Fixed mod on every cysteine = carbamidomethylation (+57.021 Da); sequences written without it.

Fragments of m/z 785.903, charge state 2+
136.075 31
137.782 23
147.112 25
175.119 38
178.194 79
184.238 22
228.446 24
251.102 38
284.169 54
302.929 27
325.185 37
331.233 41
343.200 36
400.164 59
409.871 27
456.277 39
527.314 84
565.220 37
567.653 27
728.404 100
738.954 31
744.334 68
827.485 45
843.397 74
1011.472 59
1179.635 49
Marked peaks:
m/z 147.11: y1+
m/z 284.17: y2+
m/z 728.40: y6+
m/z 827.49: y7+
m/z 1179.64: y10+
m/z 744.33: b6+
m/z 843.40: b7+
m/z 251.10: a2+
m/z 325.19: internal QVP
m/z 136.08: Y immonium
Top hit: DYLSHQVPISFHK, 0.90
Modified residues: none | Chemical formula: C73H107N19O20 | Calculated monoisotopic mass: 1569.7940 Da | Matched intensity: 44% | Bonds covered: 5 of 12 | From protein: Beta-1,3-glucosyltransferase (B3GLCT, Q6Y288) | Location: 452-464 | Organism: Homo sapiens | Measured neutral mass: 1569.791 Da | Residues whose order the peaks leave open: D1-L3, S4-Q6, P8-F11

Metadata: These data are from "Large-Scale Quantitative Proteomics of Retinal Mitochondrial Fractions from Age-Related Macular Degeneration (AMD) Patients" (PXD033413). The biological material was derived from Homo sapiens. Sample details: material: retinal pigment epithelium, organelle-enriched fraction; clinical group: no AMD (Minnesota Grading System stage 1). Cleavage enzyme: trypsin. Note that the instrument was Orbitrap Fusion Lumos.